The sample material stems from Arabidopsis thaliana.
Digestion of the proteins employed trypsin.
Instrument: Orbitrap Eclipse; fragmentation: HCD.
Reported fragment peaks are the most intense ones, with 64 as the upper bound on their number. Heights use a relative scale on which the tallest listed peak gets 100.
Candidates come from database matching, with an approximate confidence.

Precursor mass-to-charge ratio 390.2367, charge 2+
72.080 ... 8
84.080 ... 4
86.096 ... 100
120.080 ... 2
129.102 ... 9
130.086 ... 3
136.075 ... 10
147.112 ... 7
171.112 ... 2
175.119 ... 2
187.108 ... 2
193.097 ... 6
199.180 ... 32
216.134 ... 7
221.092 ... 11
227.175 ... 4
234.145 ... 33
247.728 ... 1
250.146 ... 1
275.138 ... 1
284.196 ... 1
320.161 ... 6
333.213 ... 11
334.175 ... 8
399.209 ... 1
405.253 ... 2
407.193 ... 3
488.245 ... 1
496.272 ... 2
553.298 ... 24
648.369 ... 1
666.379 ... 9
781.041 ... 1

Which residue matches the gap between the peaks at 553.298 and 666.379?
The difference is 113.081, which corresponds to leucine or isoleucine (L/I), residue mass 113.084.

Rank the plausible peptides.
LLGYVSK
Probability correct: 99%

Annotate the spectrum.
72.080,V immonium
84.080,K-NH3 immonium
86.096,L/I immonium
129.102,y1-H2O
130.086,y1-NH3
136.075,Y immonium
147.112,y1
171.112,internal-LG
187.108,internal-VS
193.097,internal-GY-CO
199.180,a2
216.134,y2-H2O
221.092,internal-GY
227.175,b2
234.145,y2
284.196,b3
320.161,internal-GYV
333.213,y3
334.175,internal-LGY
407.193,internal-GYVS
496.272,y4
553.298,y5
648.369,y6-H2O
666.379,y6

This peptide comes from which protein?
Inosine-5'-monophosphate dehydrogenase 2 (At1g16350, Q9SA34), residues 141 to 147.